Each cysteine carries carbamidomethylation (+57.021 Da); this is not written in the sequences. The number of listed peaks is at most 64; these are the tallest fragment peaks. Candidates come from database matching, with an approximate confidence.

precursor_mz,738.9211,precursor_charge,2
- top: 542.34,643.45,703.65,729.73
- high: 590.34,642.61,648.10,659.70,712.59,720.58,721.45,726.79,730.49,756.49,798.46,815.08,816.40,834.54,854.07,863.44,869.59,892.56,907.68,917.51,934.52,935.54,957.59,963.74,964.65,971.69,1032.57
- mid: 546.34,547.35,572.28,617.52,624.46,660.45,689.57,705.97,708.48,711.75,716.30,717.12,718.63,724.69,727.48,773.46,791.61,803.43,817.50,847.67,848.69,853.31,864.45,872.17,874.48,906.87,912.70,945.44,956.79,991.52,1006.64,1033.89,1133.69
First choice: ETITYLITPQGLK
Estimated confidence: high
Modifications: none
Error: +2.8 ppm
Observed mass: 1475.828 Da
Interpreted peaks:
- 542.34: y5
- 590.34: b5-H2O
- 643.45: y6
- 721.45: b6
- 729.73: parent-H2O^2
- 756.49: y7
- 834.54: b7
- 869.59: y8
- 917.51: b8-H2O
- 935.54: b8
- 1032.57: b9 or y9
- 1133.69: y10

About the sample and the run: The biological source of the sample is Magallana gigas. Conditions of this sample: material: gill mitochondria; extract: phosphoprotein-enriched mitochondrial proteins. enzyme=trypsin. Fragments were measured at unit resolution, so match them within 0.5 m/z.